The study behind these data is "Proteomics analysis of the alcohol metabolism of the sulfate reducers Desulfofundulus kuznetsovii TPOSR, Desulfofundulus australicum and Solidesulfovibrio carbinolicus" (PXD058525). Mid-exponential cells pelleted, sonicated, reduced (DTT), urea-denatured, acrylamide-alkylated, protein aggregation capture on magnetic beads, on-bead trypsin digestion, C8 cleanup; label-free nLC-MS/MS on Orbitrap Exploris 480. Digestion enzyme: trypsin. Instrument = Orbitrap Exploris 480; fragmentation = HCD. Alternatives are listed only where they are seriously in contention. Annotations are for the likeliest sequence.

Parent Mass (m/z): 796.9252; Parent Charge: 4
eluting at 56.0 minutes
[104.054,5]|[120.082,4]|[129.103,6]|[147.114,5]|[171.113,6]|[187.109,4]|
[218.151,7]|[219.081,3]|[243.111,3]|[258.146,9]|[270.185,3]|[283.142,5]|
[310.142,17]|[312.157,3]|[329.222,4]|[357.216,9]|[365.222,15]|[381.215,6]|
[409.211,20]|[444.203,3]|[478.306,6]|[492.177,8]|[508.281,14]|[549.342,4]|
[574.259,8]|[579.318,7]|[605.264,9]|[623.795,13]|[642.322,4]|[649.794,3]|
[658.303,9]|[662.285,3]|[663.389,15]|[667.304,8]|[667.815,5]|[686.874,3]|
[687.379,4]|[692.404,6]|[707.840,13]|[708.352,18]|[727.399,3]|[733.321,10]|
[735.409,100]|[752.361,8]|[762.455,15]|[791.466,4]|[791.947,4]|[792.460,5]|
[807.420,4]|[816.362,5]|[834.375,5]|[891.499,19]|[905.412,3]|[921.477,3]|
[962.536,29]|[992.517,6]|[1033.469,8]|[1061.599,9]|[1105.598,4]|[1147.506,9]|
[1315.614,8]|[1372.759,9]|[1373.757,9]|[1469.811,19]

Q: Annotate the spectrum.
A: y(1) +K (147.114) | y(2) +A (218.151) | y(3) +F (365.222) | y(4) +I (478.306) | y(5) +A (549.342) | y(6) +N (663.389) | y(7) +V (762.455) | y(8) +E (891.499) | y(9) +A (962.536) | y(10) +V (1061.599) | y(13) +PDV (1372.759) | y(13)++ (686.874) | y(14) +P (1469.811) | y(14)++ (735.409) | y(15)++ +L (791.947) | b(2) +MS (219.081) | b(5) +SGE (492.177) | b(6) +L (605.264) | b(7) +G (662.285) | b(8) +A (733.321) | b(9) +T (834.375) | b(10) +A (905.412) | b(11) +Q (1033.469) | b(12) +N (1147.506) | y(1)-H2O (129.103) | b(9)-H2O (816.362) | b(14)-H2O (1315.614) | int. LG (171.113) | int. VS (187.109) | int. QN (243.111) | int. SVA (258.146) | int. VAV (270.185) | int. PPD (310.142) | int. PDV (312.157) | int. VSVA (357.216) | int. PPDV (409.211) | int. PPDVV (508.281) | int. PPDVVA (579.318) | imm(M) (104.054) | imm(F) (120.082) | y(13)++ isotope (687.379) | y(13) isotope (1373.757)

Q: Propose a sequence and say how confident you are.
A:
1) MSSGELGATAQNVSVAVLPPDVVAEVNAIFAK (99%)

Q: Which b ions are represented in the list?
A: b2, b5, b6, b7, b8, b9, b10, b11 and b12.

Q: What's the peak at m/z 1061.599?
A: The peak at m/z 1061.599 belongs to y(10), i.e. the last 10 residues (VAEVNAIFAK), charge 1+.

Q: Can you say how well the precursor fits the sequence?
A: The error is +7.3 ppm relative to the theoretical m/z of 796.9194.

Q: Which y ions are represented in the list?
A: y1, y2, y3, y4, y5, y6, y7, y8, y9, y10, y13, y14 and y15.